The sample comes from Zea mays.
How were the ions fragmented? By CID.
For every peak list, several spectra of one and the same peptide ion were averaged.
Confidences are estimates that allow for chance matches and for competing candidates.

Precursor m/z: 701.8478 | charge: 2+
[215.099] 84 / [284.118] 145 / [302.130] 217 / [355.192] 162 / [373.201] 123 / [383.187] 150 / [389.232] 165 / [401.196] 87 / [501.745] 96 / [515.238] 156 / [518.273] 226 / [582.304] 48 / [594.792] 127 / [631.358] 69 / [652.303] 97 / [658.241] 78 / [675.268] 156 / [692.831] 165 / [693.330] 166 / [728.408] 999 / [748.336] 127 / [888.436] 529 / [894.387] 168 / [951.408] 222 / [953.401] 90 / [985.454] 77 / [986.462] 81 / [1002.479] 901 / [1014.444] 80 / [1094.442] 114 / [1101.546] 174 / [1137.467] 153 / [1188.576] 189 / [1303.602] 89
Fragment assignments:
- b2, 215.099
- b3-H2O, 284.118
- b3, 302.130
- a4, 373.201
- b4-H2O, 383.187
- y3, 389.232
- b4, 401.196
- y8++, 501.745
- b5, 515.238
- y4, 518.273
- internal-PLELE, 582.304
- y10++, 594.792
- y5, 631.358
- y11++, 652.303
- b6-NH3, 658.241
- b6, 675.268
- precursor-H2O++, 692.831
- precursor-NH3++, 693.330
- y6, 728.408
- y7, 888.436
- y8-NH3, 985.454
- y8-NH3 isotope, 986.462
- y8, 1002.479
- b9, 1014.444
- y9, 1101.546
- y10, 1188.576
- y11, 1303.602
Hits:
1. VDSVNC[+57.0215]PLELEK - 0.99
Mods: carbamidomethylation on C6
Monoisotopic mass: 1401.6810 Da
Bond coverage: 9 of 11
Order taken from the database: L10-K12